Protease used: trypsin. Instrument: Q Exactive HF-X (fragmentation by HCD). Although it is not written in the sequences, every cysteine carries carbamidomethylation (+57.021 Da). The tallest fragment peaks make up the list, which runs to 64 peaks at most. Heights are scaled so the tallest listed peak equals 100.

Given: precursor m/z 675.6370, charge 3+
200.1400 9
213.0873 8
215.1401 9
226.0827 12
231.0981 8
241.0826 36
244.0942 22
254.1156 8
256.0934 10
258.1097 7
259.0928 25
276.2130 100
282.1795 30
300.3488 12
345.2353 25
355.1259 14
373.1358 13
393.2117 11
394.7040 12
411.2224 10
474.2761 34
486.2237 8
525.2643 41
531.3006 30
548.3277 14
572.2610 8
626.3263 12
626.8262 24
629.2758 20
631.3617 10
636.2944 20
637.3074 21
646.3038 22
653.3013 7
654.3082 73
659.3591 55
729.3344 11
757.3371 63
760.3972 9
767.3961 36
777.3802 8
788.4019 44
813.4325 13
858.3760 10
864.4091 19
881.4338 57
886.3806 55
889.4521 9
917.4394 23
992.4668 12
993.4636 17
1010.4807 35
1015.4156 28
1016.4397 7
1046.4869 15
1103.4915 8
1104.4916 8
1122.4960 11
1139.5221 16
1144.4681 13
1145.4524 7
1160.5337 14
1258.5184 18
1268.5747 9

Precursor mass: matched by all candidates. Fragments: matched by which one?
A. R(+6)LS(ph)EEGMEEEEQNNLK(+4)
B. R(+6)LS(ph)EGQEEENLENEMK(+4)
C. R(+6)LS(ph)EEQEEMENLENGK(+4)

The peptide is R(+6)LS(ph)EGQEEENLENEMK(+4) (B). Matched b and y ions by option: 2 for A, 17 for B and 2 for C.

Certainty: secure
Fragment matches:
- 276.21: b2
- 654.31: y5
- 757.34: b6
- 881.43: y7
- 659.36: b6-H3PO4
- 886.38: b7
- 788.40: b7-H3PO4
- 525.26: y4
- 767.40: y6
- 241.08: int. EE-H2O
- 1010.48: y8
- 474.28: b4-H3PO4
- 282.18: y2
- 531.30: b5-H3PO4
- 1015.42: b8
- 345.24: b3-H3PO4
- 259.09: int. EE
- 917.44: b8-H3PO4
- 244.09: int. EN
- 637.31: b11-H3PO4++
- 629.28: b5
- 636.29: y5-H2O
- 864.41: y7-NH3
- 1258.52: b10
- 993.46: y8-NH3
- 1139.52: y9
- 1046.49: b9-H3PO4
- 355.13: int. EEN-H2O
- 1160.53: b10-H3PO4
- 373.14: int. EEN
- 1144.47: b9
- 992.47: y8-H2O
- 226.08: int. EN-H2O
- 394.70: b7-H3PO4++
- 1122.50: y9-NH3
- 393.21: y3-H2O
- 411.22: y3
- 1268.57: y10
- 231.10: int. EE-CO
- 486.22: int. EENL
- 572.26: b4
- 258.11: int. QE